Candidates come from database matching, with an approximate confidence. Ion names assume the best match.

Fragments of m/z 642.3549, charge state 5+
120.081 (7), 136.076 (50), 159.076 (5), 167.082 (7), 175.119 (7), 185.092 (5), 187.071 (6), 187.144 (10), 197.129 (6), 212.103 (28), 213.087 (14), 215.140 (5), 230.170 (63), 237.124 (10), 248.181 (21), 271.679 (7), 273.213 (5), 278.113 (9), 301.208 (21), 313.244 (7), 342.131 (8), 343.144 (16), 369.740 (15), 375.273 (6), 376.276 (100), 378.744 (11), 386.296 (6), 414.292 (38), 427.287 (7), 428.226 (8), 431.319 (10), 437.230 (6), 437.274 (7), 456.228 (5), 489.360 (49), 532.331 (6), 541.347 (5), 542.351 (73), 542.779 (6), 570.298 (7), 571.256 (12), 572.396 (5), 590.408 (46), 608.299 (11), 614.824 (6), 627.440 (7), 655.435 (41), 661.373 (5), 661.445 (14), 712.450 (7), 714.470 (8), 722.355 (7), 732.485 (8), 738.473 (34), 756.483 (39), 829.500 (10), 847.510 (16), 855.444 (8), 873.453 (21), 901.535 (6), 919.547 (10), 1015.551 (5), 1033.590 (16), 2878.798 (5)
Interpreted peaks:
376.276: y1 +K(tmt)
489.360: y2 +L
590.408: y3 +T
661.445: y4 +A
732.485: y5 +A
847.510: y6 +D
301.208: b1 +(tmt)-A
414.292: b2 +I
542.351: b3 +Q
655.435: b4 +L
756.483: b5 +T
919.547: b6 +Y
1033.590: b7 +N
572.396: y3-H2O
714.470: y5-H2O
829.500: y6-H2O
738.473: b5-H2O
901.535: b6-H2O
273.213: a1
386.296: a2
627.440: a4
159.076: DA-CO internal
185.092: PD-CO internal
187.071: DA internal
187.144: LT-CO internal
197.129: LT-H2O internal
212.103: NP internal
213.087: PD internal
215.140: LT internal
278.113: YN internal
342.131: PDE internal
343.144: PNM internal
456.228: PNMI internal
532.331: SSK(tmt) internal
571.256: PNMID internal
661.373: ESSK(tmt) internal
873.453: PDESSK(tmt) internal
136.076: imm Y
230.170: tag ion
Assignment: (tmt)-AIQLTYNPDESSK(tmt)PNMIDAATLK(tmt) - 0.99
Mods: a TMT 6/10/11-plex tag on the N-terminus, a TMT 6/10/11-plex tag on K13 and a TMT 6/10/11-plex tag on K23; Chemical formula: C133[13C]12H238N31[15N]3O44S; Calculated mass: 3206.7466 Da; Explained intensity: 80%; Bonds covered: 13 of 22; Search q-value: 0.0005; From protein: Fibrinogen gamma chain (FGG, P02679); Measured neutral mass: 3206.738 Da

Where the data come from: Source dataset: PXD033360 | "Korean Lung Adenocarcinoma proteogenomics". Organism of origin: Homo sapiens. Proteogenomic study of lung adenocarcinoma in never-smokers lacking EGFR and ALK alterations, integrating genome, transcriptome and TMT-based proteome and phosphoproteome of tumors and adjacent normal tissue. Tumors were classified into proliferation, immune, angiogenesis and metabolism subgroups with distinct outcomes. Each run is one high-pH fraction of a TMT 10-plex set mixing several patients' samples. Conditions of this sample: material: lung tissue; clinical group: never-smoker lung adenocarcinoma without EGFR or ALK alteration; extract: tryptic peptides, high-pH reversed-phase fraction, global proteome; fraction: 8. Cleavage enzyme: trypsin. Mass spectrometer: Q Exactive. Fragmentation method: HCD.